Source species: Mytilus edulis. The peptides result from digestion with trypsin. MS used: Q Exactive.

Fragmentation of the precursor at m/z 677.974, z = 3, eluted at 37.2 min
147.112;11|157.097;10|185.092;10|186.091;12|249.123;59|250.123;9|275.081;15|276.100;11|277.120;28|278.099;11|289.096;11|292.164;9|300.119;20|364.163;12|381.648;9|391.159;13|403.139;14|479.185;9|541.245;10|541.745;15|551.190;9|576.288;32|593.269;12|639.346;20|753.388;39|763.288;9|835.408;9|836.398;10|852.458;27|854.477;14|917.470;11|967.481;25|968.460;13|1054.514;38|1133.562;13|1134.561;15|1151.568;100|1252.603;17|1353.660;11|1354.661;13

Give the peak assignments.
y1 +K 147.112 | y5 639.346 | y6 +N 753.388 | y7 +V 852.458 | y8 +D 967.481 | y9 +S 1054.514 | y10 +P 1151.568 | y10^2+ 576.288 | y11 +T 1252.603 | y12 +T 1353.660 | b2 +FE 277.120 | b3 +N 391.159 | b4 +C(cam) 551.190 | y10-H2O 1133.562 | a2 249.123 | internal PS-CO 157.097 | internal PS 185.092 | internal NC(cam) 275.081 | internal C(cam)Q 289.096 | internal YK 292.164 | internal PSD 300.119 | internal NC(cam)Q 403.139 | internal NSNY 479.185 | y10-H2O isotope 1134.561 | y12 isotope 1354.661

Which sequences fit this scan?
FENC(cam)QTTPSDVNSNYKK
Estimated probability: 99%

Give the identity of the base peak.
The ion y10 accounts for m/z 1151.568: the last 10 residues (PSDVNSNYKK), charge 1+.

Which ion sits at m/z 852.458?
mz=852.458; ion=y7; description=the last 7 residues (VNSNYKK), charge 1+